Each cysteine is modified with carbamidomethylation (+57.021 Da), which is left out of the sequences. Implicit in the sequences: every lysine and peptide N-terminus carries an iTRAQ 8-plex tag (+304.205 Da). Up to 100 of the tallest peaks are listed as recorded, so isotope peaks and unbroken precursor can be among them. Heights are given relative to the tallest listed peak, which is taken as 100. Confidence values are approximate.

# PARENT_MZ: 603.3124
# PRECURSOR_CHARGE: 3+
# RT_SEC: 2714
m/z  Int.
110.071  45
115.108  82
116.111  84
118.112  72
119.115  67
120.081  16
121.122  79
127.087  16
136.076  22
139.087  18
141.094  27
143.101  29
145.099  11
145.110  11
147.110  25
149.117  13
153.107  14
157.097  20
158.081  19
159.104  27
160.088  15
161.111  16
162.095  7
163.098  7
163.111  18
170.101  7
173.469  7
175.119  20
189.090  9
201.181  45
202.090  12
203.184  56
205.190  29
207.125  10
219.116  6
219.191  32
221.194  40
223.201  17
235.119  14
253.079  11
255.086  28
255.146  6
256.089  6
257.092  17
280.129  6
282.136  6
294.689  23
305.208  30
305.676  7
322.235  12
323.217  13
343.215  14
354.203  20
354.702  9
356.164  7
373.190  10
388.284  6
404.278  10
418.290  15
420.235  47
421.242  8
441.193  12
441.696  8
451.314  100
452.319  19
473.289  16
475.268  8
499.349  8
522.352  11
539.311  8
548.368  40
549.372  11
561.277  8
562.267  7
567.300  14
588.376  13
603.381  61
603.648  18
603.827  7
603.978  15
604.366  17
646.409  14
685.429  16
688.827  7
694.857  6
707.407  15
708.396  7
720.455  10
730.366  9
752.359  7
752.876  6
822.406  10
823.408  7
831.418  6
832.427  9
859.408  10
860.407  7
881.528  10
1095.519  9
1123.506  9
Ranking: {"DFYELEPHK plus a sodium ion in place of a proton (+21.982 Da), site not determined": 0.90}
Interpreted peaks:
m/z 110.071: imm(H)
m/z 115.108: reporter ion
m/z 116.111: reporter ion
m/z 118.112: reporter ion
m/z 119.115: reporter ion
m/z 121.122: reporter ion
m/z 136.076: imm(Y)
m/z 294.689: y2++
m/z 305.208: intact tag
m/z 343.215: y3++
m/z 420.235: b1
m/z 421.242: b1 iso1
m/z 451.314: y1
m/z 452.319: y1 iso1
m/z 475.268: y5++
m/z 539.311: a2
m/z 567.300: b2
m/z 588.376: y2
m/z 685.429: y3
m/z 694.857: y8++
m/z 730.366: b3
m/z 859.408: b4
m/z 860.407: b4 iso1
m/z 1095.519: a6
m/z 1123.506: b6

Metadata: This sample is of Sus scrofa domesticus origin. Weaned piglets were fed a control diet (1.31% lysine), a lysine-deficient diet (0.83%), or a lysine-deficient diet followed by rescue with the control level, to test whether satellite cells and the mTORC1 pathway mediate lysine-driven muscle growth. Longissimus dorsi muscle from day 28 was analysed by 8-plex iTRAQ proteomics, with the three diet groups multiplexed in each run. Experimental condition: run type: fraction series; strain: Duroc x Landrace x Large White crossbred; material: longissimus dorsi skeletal muscle; multiplexed diets: control (1.31% lysine), lysine deficiency (0.83% lysine), lysine rescue, pooled reference; fraction: 8. The proteins had been digested by trypsin. Fragmentation by HCD; spectra measured on Orbitrap Fusion.